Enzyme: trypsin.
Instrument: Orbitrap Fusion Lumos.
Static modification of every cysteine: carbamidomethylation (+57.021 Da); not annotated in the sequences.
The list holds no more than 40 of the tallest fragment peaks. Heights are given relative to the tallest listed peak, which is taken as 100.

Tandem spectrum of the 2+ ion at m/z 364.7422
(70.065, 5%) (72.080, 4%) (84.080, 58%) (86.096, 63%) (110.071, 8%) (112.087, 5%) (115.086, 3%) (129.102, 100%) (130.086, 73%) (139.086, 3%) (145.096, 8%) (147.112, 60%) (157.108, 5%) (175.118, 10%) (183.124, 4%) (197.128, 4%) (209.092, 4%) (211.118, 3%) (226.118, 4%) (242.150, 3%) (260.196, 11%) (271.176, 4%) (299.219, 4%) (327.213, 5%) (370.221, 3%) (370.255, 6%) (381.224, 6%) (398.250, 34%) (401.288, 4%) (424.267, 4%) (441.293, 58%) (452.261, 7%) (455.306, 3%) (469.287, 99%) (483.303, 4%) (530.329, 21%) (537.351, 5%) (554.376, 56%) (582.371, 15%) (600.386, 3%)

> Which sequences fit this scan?
* RAVAALK - very likely

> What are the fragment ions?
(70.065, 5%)[none] (72.080, 4%)[imm. V] (84.080, 58%)[imm. K-NH3] (86.096, 63%)[imm. L/I] (110.071, 8%)[none] (112.087, 5%)[imm. R-NH3] (115.086, 3%)[none] (129.102, 100%)[y1-H2O] (130.086, 73%)[y1-NH3] (139.086, 3%)[none] (145.096, 8%)[none] (147.112, 60%)[y1] (157.108, 5%)[none] (175.118, 10%)[none] (183.124, 4%)[none] (197.128, 4%)[none] (209.092, 4%)[none] (211.118, 3%)[b2-NH3] (226.118, 4%)[none] (242.150, 3%)[internal-AVA] (260.196, 11%)[y2] (271.176, 4%)[none] (299.219, 4%)[a3] (327.213, 5%)[b3] (370.221, 3%)[none] (370.255, 6%)[a4] (381.224, 6%)[b4-NH3] (398.250, 34%)[b4] (401.288, 4%)[none] (424.267, 4%)[none] (441.293, 58%)[a5] (452.261, 7%)[b5-NH3] (455.306, 3%)[none] (469.287, 99%)[b5] (483.303, 4%)[none] (530.329, 21%)[none] (537.351, 5%)[none] (554.376, 56%)[a6] (582.371, 15%)[b6] (600.386, 3%)[none]

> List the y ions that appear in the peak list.
y1 and y2.

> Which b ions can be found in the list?
b3, b4, b5 and b6.

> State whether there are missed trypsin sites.
Missed after R1; count 1.

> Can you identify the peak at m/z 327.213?
The identity of the m/z 327.213 peak is b3: the first 3 residues (RAV), charge 1+.